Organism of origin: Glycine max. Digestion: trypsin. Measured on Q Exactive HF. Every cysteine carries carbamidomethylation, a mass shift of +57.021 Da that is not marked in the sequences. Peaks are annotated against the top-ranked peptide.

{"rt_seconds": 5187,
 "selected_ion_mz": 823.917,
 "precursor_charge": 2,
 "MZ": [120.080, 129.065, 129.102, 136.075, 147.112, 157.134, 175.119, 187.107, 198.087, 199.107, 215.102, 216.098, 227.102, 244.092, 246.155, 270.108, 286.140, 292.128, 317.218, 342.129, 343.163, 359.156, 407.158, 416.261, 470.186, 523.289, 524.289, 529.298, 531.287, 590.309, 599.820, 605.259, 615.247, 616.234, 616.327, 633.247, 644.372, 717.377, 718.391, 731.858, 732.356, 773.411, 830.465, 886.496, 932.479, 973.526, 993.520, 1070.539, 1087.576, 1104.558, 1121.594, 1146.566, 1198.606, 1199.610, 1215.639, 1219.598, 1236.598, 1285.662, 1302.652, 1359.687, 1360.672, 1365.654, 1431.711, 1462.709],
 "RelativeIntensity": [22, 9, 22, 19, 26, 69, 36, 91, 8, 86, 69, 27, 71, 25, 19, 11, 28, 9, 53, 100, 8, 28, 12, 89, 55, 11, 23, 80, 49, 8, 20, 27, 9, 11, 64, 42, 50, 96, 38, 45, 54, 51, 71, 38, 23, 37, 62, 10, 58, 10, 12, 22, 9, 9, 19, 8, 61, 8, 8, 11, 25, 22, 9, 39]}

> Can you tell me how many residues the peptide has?
A total of 15 residues.

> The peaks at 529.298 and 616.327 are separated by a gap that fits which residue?
The residue matching the gap of 87.029 is serine (S), residue mass 87.032.

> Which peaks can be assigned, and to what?
129.102 y1-H2O | 136.075 imm Y | 147.112 y1 | 157.134 a2 | 270.108 internal-PDG | 317.218 y3 | 342.129 internal-PED | 407.158 internal-DQY | 470.186 internal-PEDQ | 529.298 y5 | 616.327 y6 | 717.377 y7 | 731.858 y13²⁺ | 732.356 y13²⁺ 13C | 830.465 y8 | 993.520 y9 | 1104.558 y10-NH3 | 1121.594 y10 | 1219.598 y11-NH3 | 1236.598 y11 | 1365.654 y12 | 1462.709 y13

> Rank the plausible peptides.
AIPEDQYITSPDGLK
Assignment confidence: confident
Lower-ranked matches: -
Likely also present: DVAGSQNSLEIDGLAR, 2+, precursor 822.91. Ions: 175.119 y1 | 215.102 b2 | 246.155 y2 | 286.140 b3 | 343.163 b4 | 416.261 y4 | 531.287 y5 | 644.372 y6 | 773.411 y7 | 886.496 y8 | 973.526 y9 | 1087.576 y10 | 1215.639 y11 | 1359.687 y13